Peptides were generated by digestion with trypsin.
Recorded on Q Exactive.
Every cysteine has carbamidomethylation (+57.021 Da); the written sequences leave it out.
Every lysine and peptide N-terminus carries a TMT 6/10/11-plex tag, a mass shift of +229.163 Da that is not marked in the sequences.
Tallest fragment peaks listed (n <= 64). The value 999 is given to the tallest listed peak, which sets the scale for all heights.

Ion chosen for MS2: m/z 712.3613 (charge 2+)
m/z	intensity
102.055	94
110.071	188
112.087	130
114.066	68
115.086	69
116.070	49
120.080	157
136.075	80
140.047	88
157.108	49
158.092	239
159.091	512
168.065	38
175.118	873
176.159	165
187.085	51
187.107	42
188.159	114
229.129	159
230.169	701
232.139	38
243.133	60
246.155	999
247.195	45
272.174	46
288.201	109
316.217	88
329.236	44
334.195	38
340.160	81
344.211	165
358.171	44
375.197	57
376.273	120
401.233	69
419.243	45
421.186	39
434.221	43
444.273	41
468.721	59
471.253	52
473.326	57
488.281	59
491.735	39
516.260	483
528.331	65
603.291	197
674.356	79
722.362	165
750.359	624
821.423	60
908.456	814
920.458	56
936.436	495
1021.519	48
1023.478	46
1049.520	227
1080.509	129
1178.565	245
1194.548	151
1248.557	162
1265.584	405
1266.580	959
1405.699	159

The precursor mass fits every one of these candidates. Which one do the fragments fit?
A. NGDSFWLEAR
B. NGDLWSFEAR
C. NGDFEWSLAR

Best fit: A

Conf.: 0.99
Fragment assignments: {"y1": 175.12, "y2": 246.16, "y3": 375.20, "y4": 488.28, "y5": 674.36, "y6": 821.42, "y7": 908.46, "y8": 1023.48, "y9": 1080.51, "b1": 344.21, "b2": 401.23, "b3": 516.26, "b4": 603.29, "b5": 750.36, "b6": 936.44, "b7": 1049.52, "b8": 1178.57, "y1-H2O": 157.11, "y1-NH3": 158.09, "y2-NH3": 229.13, "y3-NH3": 358.17, "y4-NH3": 471.25, "a1": 316.22, "a5": 722.36, "int LE": 243.13, "int SFW": 421.19, "immonium E": 102.06, "immonium R-NH3": 112.09, "immonium F": 120.08, "immonium W": 159.09, "cleaved tag": 230.17}